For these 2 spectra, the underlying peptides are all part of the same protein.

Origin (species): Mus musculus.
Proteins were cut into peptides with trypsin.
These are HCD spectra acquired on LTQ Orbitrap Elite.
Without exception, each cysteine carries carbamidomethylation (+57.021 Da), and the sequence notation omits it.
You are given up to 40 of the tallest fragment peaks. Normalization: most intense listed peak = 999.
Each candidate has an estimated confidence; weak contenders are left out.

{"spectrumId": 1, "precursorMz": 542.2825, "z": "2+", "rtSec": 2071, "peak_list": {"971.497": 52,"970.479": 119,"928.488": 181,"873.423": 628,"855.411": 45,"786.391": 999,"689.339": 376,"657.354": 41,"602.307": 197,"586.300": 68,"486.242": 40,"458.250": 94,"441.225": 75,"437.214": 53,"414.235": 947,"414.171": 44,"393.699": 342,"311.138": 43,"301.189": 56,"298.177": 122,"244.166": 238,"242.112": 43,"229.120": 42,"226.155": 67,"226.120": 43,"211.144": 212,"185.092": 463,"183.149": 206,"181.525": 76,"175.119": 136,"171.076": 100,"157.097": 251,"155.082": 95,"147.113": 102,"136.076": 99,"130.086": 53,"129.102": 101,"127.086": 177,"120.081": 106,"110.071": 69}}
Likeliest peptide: LPSPSGSPWR
Confidence: 0.99
Alternative assignments: -
Labelled peaks:
int. PS-CO	157.10
y1	175.12
a2	183.15
int. PS	185.09
b2	211.14
int. PSG	242.11
b3	298.18
y7++	393.70
y8++	437.21
y3-NH3	441.23
y3	458.25
y5	602.31
y6	689.34
y7	786.39
y8-H2O	855.41
y8	873.42
y9	970.48

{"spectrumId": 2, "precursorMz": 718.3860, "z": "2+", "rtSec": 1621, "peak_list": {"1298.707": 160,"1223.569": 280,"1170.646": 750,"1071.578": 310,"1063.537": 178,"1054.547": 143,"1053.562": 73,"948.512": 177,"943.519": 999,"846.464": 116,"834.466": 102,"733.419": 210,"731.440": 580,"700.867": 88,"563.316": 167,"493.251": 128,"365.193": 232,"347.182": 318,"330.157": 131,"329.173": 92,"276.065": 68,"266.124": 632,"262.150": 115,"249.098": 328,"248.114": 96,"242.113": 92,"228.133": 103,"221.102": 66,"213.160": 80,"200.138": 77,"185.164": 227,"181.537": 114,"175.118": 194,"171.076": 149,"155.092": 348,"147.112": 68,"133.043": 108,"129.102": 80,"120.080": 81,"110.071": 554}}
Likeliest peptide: HQVQPDGSLVISR
Confidence: 0.99
Alternative assignments: -
Labelled peaks:
imm(H)	110.07
y1	175.12
int. QV-CO	200.14
int. QV	228.13
b2-H2O	248.11
b2-NH3	249.10
y2	262.15
b2	266.12
b3-H2O	347.18
b3	365.19
b4	493.25
y7	731.44
y8	846.46
y9	943.52
y10-H2O	1053.56
y10-NH3	1054.55
y10	1071.58
y11	1170.65
y12	1298.71
Likely interfering peptide: IVCDNTGITTVSR [z=2] - b2 213.16, y5 563.32, y7 733.42, y8 834.47, y9 948.51, y10 1063.54, y11 1223.57

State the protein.
Papilin (Papln, Q9EPX2).

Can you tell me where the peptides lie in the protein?
LPSPSGSPWR (845-854), HQVQPDGSLVISR (1089-1101).

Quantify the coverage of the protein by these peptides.
23 of 1280 residues (2%).